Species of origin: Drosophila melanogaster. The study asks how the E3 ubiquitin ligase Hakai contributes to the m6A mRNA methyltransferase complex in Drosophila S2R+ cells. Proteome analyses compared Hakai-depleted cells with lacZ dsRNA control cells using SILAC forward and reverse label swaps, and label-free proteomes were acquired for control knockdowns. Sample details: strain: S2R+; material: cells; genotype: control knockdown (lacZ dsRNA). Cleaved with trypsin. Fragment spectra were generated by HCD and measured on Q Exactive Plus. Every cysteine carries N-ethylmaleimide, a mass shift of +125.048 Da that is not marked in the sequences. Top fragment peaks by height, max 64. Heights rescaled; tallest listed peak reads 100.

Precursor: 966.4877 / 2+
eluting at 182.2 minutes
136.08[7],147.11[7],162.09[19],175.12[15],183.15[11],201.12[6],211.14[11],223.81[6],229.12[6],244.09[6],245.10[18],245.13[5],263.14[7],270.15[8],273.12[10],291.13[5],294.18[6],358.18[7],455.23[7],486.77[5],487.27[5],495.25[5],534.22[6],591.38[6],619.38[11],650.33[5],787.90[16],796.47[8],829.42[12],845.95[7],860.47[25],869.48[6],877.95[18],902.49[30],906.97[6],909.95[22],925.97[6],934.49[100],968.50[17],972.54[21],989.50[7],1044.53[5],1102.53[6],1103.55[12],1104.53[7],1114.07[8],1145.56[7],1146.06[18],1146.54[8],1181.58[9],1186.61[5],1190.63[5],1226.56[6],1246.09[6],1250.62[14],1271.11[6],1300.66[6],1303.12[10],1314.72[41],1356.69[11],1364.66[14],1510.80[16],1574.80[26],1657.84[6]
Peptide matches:
- IPM[Oxidation]PINFNEPLSM[Oxidation]LQR (prob. 99%)
Calculated mass: 1930.9645 Da; Matched intensity: 48%; Cleavages seen: 11 of 15; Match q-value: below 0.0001; From protein: Oxysterol-binding protein (Osbp, O18397); Protein positions: 415-430; Neutral mass: 1930.961 Da; Order not shown by the fragments: P10-L11, S12-Q15
Peak identities: 934.49 is prec-CH4SO++, 1574.80 is y_13, 860.47 is y_7, 909.95 is y_15++, 877.95 is y_15-CH4SO++, 787.90 is y_13++, 1510.80 is y_13-CH4SO, 175.12 is y_1, 1364.66 is y_11, 1250.62 is y_10, 829.42 is b_7, 1103.55 is y_9, 183.15 is a_2, 211.14 is b_2, 796.47 is y_7-CH4SO, 455.23 is b_4, 989.50 is y_8, 358.18 is b_3, 1657.84 is y_14-CH4SO, 294.18 is b_3-CH4SO, 650.33 is y_5, 495.25 is y_8++